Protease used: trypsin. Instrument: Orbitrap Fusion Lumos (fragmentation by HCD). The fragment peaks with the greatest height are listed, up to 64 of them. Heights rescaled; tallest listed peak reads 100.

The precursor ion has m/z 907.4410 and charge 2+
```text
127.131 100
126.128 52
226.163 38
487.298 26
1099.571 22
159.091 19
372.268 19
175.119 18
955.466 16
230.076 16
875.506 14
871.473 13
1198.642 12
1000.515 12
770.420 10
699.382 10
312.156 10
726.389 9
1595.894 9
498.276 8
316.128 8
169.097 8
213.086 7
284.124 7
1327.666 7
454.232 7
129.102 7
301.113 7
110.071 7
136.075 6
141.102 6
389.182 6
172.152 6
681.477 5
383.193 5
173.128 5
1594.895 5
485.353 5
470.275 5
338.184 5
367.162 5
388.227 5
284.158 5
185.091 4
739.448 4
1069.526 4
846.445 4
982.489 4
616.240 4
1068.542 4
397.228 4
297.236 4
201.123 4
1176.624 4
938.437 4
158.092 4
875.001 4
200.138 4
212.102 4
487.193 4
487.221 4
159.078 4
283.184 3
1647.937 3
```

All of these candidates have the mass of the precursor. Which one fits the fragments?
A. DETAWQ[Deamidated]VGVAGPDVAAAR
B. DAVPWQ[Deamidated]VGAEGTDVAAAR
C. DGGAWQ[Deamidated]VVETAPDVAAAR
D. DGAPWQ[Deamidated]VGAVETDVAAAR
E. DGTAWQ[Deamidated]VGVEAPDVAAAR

Best fit: C

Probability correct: 99%
Identified fragments:
158.092 y1-NH3
159.091 W immonium
175.119 y1
230.076 b3
284.124 internal APD
301.113 b4
312.156 internal PDV
383.193 internal APDV
388.227 y4
454.232 internal PDVAA
470.275 y5-NH3
487.193 b5
487.298 y5
616.240 b6
699.382 y7
770.420 y8
871.473 y9
982.489 y10-H2O
1000.515 y10
1099.571 y11
1198.642 y12
1327.666 y13